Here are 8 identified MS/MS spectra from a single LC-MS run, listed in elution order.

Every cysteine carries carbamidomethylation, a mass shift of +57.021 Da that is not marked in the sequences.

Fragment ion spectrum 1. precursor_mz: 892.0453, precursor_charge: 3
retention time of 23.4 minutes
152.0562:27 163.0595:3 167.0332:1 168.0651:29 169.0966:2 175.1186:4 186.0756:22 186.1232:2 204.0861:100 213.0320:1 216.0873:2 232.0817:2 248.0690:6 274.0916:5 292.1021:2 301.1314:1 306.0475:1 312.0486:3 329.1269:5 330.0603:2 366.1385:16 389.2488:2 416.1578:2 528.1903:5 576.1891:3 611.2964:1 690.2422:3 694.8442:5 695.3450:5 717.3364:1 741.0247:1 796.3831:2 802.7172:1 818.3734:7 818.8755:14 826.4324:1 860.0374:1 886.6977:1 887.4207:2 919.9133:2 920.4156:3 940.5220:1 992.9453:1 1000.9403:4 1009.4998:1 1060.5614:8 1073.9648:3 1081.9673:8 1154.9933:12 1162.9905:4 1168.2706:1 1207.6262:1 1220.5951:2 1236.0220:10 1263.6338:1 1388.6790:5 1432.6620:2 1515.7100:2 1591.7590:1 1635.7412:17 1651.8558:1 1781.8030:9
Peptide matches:
1. SCPACPGSNITIR carrying about 1241 Da of N-glycan of unsettled composition (90%)
Peaks accounted for: ox HexNAc-2H2O at 168.0651 | int PA at 169.0966 | y(1) at 175.1186 | ox HexNAc-H2O at 186.0756 | y(3)-18^2+ at 186.1232 | ox HexNAc at 204.0861 | b(2) at 248.0690 | int CPA at 329.1269 | ox HexHexNAc at 366.1385 | y(3) at 389.2488 | b(4) at 416.1578 | ox Hex2HexNAc at 528.1903 | b(5) at 576.1891 | Y1^2+ at 818.3734 | Y1^2+ 13C at 818.8755 | Y2^2+ at 919.9133 | Y2^2+ 13C at 920.4156 | Y2+Fuc^2+ at 992.9453 | Y3^2+ at 1000.9403 | Y4^2+ at 1081.9673 | Y5^2+ at 1162.9905 | Y0 at 1432.6620 | Y1 at 1635.7412 | Y1+Fuc at 1781.8030

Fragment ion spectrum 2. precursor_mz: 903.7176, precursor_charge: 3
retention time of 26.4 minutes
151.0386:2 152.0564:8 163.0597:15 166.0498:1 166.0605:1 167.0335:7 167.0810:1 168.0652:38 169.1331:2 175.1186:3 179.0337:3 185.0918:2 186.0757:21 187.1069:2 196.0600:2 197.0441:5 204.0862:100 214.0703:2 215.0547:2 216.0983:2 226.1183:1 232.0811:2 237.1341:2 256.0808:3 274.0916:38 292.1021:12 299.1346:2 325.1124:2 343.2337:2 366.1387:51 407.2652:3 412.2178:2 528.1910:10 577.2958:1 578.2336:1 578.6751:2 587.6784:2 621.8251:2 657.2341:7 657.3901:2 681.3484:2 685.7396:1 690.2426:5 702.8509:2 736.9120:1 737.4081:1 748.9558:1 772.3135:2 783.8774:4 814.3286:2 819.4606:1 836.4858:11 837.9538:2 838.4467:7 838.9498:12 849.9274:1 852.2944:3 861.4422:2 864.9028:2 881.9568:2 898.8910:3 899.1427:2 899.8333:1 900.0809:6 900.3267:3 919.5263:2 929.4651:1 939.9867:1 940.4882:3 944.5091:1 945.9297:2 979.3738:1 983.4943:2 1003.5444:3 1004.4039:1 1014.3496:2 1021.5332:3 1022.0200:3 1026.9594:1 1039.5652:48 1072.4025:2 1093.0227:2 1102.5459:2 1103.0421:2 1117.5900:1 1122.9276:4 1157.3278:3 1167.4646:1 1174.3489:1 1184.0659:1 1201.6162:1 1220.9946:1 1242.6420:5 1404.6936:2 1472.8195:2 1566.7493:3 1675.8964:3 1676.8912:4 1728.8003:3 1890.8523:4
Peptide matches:
1. N[Glycan:HexNAc3Hex6NeuAc1]TTIFLK (90%)
Formula: C110H181N13O64
Precursor error: +0.1 ppm
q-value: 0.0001
Residues the ladder does not order: N1-T2, T3-I4, L6-K7
Peaks accounted for: ox HexNAc-2H2O at 168.0652 | ox HexNAc-H2O at 186.0757 | ox HexNAc at 204.0862 | b(2) at 216.0983 | ox NeuAc-H2O at 274.0916 | ox NeuAc at 292.1021 | b(3)-18 at 299.1346 | ox HexHexNAc at 366.1387 | y(3) at 407.2652 | b(4)-18 at 412.2178 | ox Hex2HexNAc at 528.1910 | b(5) at 577.2958 | Y2^2+ at 621.8251 | ox HexHexNAcNeuAc at 657.2341 | Y3^2+ at 702.8509 | Y4^2+ at 783.8774 | Y0 at 836.4858 | Y5^2+ at 864.9028 | Y1 at 1039.5652 | Y2 at 1242.6420 | Y3 at 1404.6936 | Y4 at 1566.7493 | Y5 at 1728.8003

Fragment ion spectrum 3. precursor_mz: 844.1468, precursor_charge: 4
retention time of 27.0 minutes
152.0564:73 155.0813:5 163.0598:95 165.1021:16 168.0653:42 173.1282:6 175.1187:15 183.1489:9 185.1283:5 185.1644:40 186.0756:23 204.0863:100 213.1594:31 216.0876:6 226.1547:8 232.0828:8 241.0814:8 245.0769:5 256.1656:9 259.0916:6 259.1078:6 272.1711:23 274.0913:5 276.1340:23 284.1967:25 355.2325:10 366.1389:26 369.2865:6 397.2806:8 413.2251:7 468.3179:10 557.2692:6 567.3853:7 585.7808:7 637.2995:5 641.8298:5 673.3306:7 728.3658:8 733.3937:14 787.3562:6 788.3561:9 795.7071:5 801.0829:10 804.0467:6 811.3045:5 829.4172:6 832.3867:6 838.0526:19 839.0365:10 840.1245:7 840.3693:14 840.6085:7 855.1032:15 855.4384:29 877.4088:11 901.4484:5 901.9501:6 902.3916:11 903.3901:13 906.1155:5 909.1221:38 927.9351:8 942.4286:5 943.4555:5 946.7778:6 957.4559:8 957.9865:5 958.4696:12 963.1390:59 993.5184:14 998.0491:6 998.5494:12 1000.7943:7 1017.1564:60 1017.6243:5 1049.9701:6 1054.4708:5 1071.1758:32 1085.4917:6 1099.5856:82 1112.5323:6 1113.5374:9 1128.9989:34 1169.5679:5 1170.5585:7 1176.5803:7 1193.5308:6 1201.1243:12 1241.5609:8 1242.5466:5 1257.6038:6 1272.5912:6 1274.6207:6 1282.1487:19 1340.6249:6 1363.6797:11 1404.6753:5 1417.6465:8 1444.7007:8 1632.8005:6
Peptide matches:
1. LVALAVIDEKN[Glycan:HexNAc2Hex6]TSVEHTR (90%)
Formula: C138H233N27O69
Precursor error: +0.8 ppm
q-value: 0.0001
Residues the ladder does not order: L1-V2, I7-K10, S13-E15, H16-T17
Peaks accounted for: ox HexNAc-2H2O at 168.0653 | y(1) at 175.1187 | int AL at 185.1283 | a(2) at 185.1644 | ox HexNAc-H2O at 186.0756 | ox HexNAc at 204.0863 | b(2) at 213.1594 | int DE at 245.0769 | int ALA at 256.1656 | b(3) at 284.1967 | int VALA at 355.2325 | ox HexHexNAc at 366.1389 | a(4) at 369.2865 | b(4) at 397.2806 | y(3) at 413.2251 | b(5) at 468.3179 | b(6) at 567.3853 | y(6) at 728.3658 | Y1^3+ at 733.3937 | Y2^3+ at 801.0829 | y(7) at 829.4172 | Y3^3+ at 855.1032 | Y3^3+ 13C at 855.4384 | Y4^3+ at 909.1221 | y(8) at 943.4555 | Y5^3+ at 963.1390 | Y0^2+ at 998.0491 | Y0^2+ 13C at 998.5494 | Y1^2+ at 1099.5856 | Y2^2+ at 1201.1243 | Y3^2+ at 1282.1487

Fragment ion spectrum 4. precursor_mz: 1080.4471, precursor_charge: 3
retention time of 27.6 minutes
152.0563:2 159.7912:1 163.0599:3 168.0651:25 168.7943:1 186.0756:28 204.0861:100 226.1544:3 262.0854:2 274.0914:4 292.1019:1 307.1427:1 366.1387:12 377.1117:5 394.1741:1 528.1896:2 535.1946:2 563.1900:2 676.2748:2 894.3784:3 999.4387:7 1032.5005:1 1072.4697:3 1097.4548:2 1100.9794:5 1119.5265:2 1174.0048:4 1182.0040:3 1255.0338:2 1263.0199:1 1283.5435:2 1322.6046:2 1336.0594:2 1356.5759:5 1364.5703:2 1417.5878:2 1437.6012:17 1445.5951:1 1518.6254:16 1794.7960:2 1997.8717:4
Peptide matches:
1. TCDWLPKPNMSASCK, glycosylated (about 1445 Da of glycan, composition uncertain) (90%)
Peaks accounted for: ox HexNAc-2H2O at 168.0651 | ox HexNAc-H2O at 186.0756 | ox HexNAc at 204.0861 | int PK at 226.1544 | b(2) at 262.0854 | y(2) at 307.1427 | ox HexHexNAc at 366.1387 | b(3) at 377.1117 | y(3) at 394.1741 | ox Hex2HexNAc at 528.1896 | a(4) at 535.1946 | b(4) at 563.1900 | b(5) at 676.2748 | y(8) at 894.3784 | Y1^2+ at 999.4387 | Y1+Fuc^2+ at 1072.4697 | Y2^2+ at 1100.9794 | y(10) at 1119.5265 | Y2+Fuc^2+ at 1174.0048 | Y3^2+ at 1182.0040 | Y0 at 1794.7960 | Y1 at 1997.8717

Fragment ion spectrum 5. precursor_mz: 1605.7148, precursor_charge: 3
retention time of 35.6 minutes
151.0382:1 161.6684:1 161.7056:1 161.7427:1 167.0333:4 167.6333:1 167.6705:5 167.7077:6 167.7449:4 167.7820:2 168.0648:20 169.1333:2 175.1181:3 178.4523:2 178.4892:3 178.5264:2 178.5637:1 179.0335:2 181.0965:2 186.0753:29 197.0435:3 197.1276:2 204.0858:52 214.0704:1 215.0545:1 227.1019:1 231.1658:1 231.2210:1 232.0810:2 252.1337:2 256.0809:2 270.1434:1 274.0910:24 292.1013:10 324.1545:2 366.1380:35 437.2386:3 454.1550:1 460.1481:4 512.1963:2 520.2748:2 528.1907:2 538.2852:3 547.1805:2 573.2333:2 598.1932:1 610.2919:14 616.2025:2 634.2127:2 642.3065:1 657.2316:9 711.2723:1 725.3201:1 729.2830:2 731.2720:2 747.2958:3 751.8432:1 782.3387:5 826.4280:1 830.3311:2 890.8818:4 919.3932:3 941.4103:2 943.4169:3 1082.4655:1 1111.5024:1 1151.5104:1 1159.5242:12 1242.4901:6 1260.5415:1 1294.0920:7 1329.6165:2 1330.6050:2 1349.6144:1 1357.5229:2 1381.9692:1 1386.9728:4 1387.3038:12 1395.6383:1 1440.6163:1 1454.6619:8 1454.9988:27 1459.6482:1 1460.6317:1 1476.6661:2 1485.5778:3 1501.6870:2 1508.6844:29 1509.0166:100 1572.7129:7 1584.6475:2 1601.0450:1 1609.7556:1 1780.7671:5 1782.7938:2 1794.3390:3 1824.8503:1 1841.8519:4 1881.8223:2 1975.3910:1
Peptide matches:
1. IPSCDSSPVSTEQLAPTAPPELTPVVQDCYHGDGQSYR plus O-linked sugar of composition HexNAc1Hex1NeuAc1 (+656.228 Da), site not determined (90%)
Peaks accounted for: ox HexNAc-2H2O at 168.0648 | int PV-28 at 169.1333 | y(1) at 175.1181 | ox HexNAc-H2O at 186.0753 | int PV at 197.1276 | ox HexNAc at 204.0858 | int PE at 227.1019 | int APT-18 at 252.1337 | int APT at 270.1434 | ox NeuAc-H2O at 274.0910 | ox NeuAc at 292.1013 | int PPE at 324.1545 | ox HexHexNAc at 366.1380 | int PPEL at 437.2386 | int PSCD at 460.1481 | int PPELT at 538.2852 | int PSCDS at 547.1805 | b(5) at 573.2333 | y(5) at 610.2919 | int PSCDSS at 634.2127 | int PVSTEQ at 642.3065 | ox HexHexNAcNeuAc at 657.2316 | y(6) at 725.3201 | b(7)-18 at 729.2830 | b(7) at 747.2958 | y(7) at 782.3387 | y(15)^2+ at 890.8818 | y(8) at 919.3932 | y(16)^2+ at 941.4103 | b(9) at 943.4169 | y(9) at 1082.4655 | y(20)^2+ at 1159.5242 | y(10) at 1242.4901 | b(12) at 1260.5415 | y(23)^2+ at 1294.0920 | y(24)^2+ at 1329.6165 | y(11) at 1357.5229 | Y0^3+ at 1386.9728 | Y0^3+ 13C at 1387.3038 | Y1^3+ at 1454.6619 | Y1^3+ 13C at 1454.9988 | y(12) at 1485.5778 | b(14) at 1501.6870 | b(15) at 1572.7129 | y(13) at 1584.6475 | y(15) at 1780.7671 | b(18) at 1841.8519 | y(16) at 1881.8223

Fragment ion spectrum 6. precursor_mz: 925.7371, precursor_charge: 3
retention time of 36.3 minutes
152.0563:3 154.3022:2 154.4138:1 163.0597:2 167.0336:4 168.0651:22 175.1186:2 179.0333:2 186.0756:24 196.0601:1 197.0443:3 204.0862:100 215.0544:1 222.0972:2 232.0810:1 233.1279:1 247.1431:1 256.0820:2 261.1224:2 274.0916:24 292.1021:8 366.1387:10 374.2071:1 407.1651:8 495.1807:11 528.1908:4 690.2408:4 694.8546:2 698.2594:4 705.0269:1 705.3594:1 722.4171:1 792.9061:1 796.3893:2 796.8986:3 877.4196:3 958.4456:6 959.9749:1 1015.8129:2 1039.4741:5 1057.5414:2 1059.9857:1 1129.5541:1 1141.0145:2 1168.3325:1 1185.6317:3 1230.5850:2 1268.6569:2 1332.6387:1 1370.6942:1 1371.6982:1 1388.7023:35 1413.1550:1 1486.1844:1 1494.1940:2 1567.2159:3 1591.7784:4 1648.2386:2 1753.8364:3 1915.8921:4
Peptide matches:
1. SYN[Glycan:HexNAc4Hex3NeuAc1]VTSVLFR (90%)
Formula: C115H183N19O59
Precursor error: -0.3 ppm
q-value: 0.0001
Residues the ladder does not order: S1-V4, T5-F9
Peaks accounted for: ox HexNAc-2H2O at 168.0651 | y(1) at 175.1186 | ox HexNAc-H2O at 186.0756 | ox HexNAc at 204.0862 | ox NeuAc-H2O at 274.0916 | ox NeuAc at 292.1021 | ox HexHexNAc at 366.1387 | ox Hex2HexNAc at 528.1908 | Y1^2+ at 694.8546 | y(6) at 722.4171 | Y2^2+ at 796.3893 | Y3^2+ at 877.4196 | Y4^2+ at 958.4456 | Y5^2+ at 1039.4741 | Y0 at 1185.6317 | Y1 at 1388.7023 | Y2 at 1591.7784 | Y3 at 1753.8364 | Y4 at 1915.8921

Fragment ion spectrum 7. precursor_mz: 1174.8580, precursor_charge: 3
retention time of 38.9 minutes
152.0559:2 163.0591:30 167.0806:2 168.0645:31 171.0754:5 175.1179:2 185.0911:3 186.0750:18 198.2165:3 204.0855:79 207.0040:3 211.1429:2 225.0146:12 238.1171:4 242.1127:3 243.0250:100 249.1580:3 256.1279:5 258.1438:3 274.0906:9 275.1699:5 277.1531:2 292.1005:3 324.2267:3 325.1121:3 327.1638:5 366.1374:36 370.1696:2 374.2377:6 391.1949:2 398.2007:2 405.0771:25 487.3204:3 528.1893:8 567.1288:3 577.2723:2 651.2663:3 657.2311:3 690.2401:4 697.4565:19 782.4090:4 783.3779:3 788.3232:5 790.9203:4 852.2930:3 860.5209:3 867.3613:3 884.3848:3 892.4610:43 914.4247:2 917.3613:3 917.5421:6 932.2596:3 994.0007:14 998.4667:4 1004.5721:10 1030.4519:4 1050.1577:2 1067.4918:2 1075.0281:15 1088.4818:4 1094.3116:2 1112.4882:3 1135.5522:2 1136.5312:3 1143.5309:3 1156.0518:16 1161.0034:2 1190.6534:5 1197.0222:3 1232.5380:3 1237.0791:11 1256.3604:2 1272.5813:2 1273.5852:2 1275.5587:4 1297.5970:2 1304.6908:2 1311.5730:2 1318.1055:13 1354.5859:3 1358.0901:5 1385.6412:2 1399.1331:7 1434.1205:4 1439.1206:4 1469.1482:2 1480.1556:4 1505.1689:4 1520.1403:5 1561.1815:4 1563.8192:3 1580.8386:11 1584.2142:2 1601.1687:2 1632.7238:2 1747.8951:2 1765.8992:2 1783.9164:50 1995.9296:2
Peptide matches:
1. IYNWSGYPLLVQK plus an N-glycan near 1940 Da; its composition is open, taking the precursor as the M+2 isotope peak (90%)
Peaks accounted for: ox HexNAc-2H2O at 168.0645 | ox HexNAc-H2O at 186.0750 | ox HexNAc at 204.0855 | int PL at 211.1429 | a(2) at 249.1580 | y(2)-17 at 258.1438 | y(2) at 275.1699 | b(2) at 277.1531 | int PLL at 324.2267 | ox HexHexNAc at 366.1374 | y(3) at 374.2377 | b(3) at 391.1949 | y(4) at 487.3204 | ox Hex2HexNAc at 528.1893 | b(4) at 577.2723 | y(6) at 697.4565 | Y0^2+ at 790.9203 | y(7) at 860.5209 | b(7)-17 at 867.3613 | b(7) at 884.3848 | Y1^2+ at 892.4610 | y(8) at 917.5421 | Y2^2+ at 994.0007 | y(9) at 1004.5721 | Y3^2+ at 1075.0281 | Y4^2+ at 1156.0518 | y(10) at 1190.6534 | Y5^2+ at 1237.0791 | y(11) at 1304.6908 | Y0 at 1580.8386 | Y1 at 1783.9164

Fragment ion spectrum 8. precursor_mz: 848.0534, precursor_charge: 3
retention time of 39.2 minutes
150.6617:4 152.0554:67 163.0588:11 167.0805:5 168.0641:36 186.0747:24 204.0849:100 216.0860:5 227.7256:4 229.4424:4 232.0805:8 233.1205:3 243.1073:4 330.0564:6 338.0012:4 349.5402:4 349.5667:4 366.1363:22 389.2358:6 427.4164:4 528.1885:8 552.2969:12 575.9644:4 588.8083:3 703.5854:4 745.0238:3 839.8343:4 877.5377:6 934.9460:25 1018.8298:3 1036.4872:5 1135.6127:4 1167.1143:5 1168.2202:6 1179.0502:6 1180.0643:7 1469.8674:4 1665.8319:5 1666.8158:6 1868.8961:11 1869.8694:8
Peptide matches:
1. DNATEEEILVYLEK, glycosylated (about 876 Da of glycan, composition uncertain) (90%)
Peaks accounted for: ox HexNAc-2H2O at 168.0641 | ox HexNAc-H2O at 186.0747 | ox HexNAc at 204.0849 | ox HexHexNAc at 366.1363 | y(3) at 389.2358 | ox Hex2HexNAc at 528.1885 | y(4) at 552.2969 | y(7) at 877.5377 | Y1^2+ at 934.9460 | Y2^2+ at 1036.4872 | y(9) at 1135.6127 | Y0 at 1665.8319 | Y1 at 1868.8961

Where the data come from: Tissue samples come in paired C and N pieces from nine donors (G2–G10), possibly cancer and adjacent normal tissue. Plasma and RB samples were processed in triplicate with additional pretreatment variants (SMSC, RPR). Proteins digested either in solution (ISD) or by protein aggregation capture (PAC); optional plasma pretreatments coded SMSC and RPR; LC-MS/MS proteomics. Proteins were digested with trypsin. Fragmentation used: HCD.